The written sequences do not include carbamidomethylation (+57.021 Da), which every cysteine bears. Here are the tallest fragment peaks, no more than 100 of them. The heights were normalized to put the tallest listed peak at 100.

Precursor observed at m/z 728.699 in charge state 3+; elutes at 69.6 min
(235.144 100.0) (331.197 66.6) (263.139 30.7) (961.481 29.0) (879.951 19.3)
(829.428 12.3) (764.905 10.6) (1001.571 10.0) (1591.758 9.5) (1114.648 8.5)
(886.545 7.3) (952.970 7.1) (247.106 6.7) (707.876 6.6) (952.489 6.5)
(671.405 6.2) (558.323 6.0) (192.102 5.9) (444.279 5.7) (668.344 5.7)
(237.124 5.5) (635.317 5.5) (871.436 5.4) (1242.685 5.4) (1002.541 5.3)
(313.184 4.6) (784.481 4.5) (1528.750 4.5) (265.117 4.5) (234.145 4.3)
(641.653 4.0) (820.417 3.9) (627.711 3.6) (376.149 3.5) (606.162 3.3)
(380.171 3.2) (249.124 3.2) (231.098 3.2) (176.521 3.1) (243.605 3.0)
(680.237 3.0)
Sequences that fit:
1. YVYTENGDQLDSKLNIPSK 0.99
Mods: none | Molecular formula: C96H150N24O34 | Matched intensity: 84% | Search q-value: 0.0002 | Organism: Ramazzottius varieornatus | Measured neutral mass: 2183.075 Da
Peak identities:
mz,ion
231.098,int. TE
234.145,y2
235.144,a2
237.124,int. YT-CO
247.106,int. YT-H2O
263.139,b2
265.117,int. YT
313.184,y3-H2O
331.197,y3
444.279,y4
558.323,y5
671.405,y6
707.876,y13++
764.905,y14++
820.417,y15-H2O++
829.428,y15++
871.436,y16-NH3++
879.951,y16++
886.545,y8
952.489,y17-H2O++
952.970,y17-NH3++
961.481,y17++
1001.571,y9
1114.648,y10
1242.685,y11

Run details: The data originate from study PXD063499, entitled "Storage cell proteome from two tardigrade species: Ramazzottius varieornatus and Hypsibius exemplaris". The study covers Ramazzottius varieornatus and Hypsibius exemplaris. Protein digestion was performed with trypsin. Instrument: Orbitrap Exploris 480 (fragmentation by HCD).